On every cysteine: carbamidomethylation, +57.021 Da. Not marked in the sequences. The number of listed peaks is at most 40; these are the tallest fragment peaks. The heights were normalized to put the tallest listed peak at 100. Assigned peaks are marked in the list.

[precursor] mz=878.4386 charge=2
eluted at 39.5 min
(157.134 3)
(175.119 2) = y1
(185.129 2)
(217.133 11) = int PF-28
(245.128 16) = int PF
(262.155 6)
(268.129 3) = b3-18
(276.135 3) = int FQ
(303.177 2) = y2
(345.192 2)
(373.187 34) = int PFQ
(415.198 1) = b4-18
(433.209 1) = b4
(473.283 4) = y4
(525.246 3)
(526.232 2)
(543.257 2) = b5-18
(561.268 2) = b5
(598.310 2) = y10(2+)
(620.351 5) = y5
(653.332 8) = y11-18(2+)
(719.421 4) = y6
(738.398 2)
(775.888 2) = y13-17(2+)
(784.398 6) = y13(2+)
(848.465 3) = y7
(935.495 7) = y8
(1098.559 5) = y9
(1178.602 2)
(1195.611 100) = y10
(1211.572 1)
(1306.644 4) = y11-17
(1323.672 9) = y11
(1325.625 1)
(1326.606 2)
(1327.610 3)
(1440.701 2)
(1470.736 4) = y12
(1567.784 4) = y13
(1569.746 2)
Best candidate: STPFQPYSEVFGLQR
Posterior probability: 99%
PTMs: none | Theoretical neutral mass: 1754.8628 Da | Error: -0.1 ppm | Bonds covered: 12 of 14 | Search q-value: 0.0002

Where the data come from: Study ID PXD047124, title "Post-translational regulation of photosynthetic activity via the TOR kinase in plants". The sample under study is from Nicotiana benthamiana. Conditions of this sample: material: leaf; treatment: biotin labelling; extract: streptavidin enrichment of biotinylated proteins. Enzyme: trypsin. How were the spectra acquired? On Q Exactive, using HCD.